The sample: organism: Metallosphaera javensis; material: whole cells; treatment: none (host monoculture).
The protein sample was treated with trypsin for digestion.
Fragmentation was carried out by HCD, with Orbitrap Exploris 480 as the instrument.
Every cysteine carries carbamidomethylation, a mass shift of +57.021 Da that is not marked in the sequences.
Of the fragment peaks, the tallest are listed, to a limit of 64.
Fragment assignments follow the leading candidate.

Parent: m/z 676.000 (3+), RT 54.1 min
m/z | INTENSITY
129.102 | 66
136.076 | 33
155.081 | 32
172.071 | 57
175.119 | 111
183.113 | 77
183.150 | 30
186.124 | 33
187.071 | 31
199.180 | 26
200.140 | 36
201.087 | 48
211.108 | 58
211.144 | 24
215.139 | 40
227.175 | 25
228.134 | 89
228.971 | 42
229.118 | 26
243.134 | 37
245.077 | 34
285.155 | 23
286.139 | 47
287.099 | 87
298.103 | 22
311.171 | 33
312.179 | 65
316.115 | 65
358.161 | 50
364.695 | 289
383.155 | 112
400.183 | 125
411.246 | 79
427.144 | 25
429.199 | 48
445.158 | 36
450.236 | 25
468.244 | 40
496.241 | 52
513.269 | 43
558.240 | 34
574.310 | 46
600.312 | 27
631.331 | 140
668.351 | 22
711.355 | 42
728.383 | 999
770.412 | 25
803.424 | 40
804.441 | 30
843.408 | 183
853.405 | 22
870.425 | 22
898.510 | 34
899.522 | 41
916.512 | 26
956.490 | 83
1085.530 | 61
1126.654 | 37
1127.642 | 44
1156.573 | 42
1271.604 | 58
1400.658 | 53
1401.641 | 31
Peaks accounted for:
| m/z | ion |
|---|---|
| 136.076 | immonium Y |
| 155.081 | PG internal |
| 172.071 | NG internal |
| 175.119 | y(1) |
| 187.071 | DA internal |
| 199.180 | II-CO internal |
| 200.140 | a(2) |
| 201.087 | AE internal |
| 211.108 | b(2)-NH3 |
| 215.139 | IE-CO internal |
| 227.175 | II internal |
| 228.134 | b(2) |
| 229.118 | DI internal |
| 243.134 | IE internal |
| 245.077 | ED internal |
| 285.155 | b(3) |
| 286.139 | GDI internal |
| 287.099 | NGD internal |
| 298.103 | EDA-H2O internal |
| 312.179 | y(2) |
| 316.115 | EDA internal |
| 358.161 | IED internal |
| 364.695 | y(6)++ |
| 383.155 | b(4)-NH3 |
| 400.183 | b(4) |
| 411.246 | y(3) |
| 429.199 | IEDA internal |
| 445.158 | EDAE internal |
| 496.241 | b(5)-NH3 |
| 513.269 | b(5) |
| 574.310 | y(4) |
| 631.331 | y(5) |
| 711.355 | y(6)-NH3 |
| 728.383 | y(6) |
| 843.408 | y(7) |
| 870.425 | b(8) |
| 956.490 | y(8) |
| 1085.530 | y(9) |
| 1156.573 | y(10) |
| 1271.604 | y(11) |
| 1400.658 | y(12) |
ID: LNGDIIEDAEIDPGYVHR
Estimated probability: 0.99
Modifications: none | Calculated monoisotopic mass: 2024.9803 Da | Matched intensity: 81% | Bond coverage: 16 of 17 | Precursor neutral mass: 2024.978 Da | Order not fixed by the main ion series: L1-N2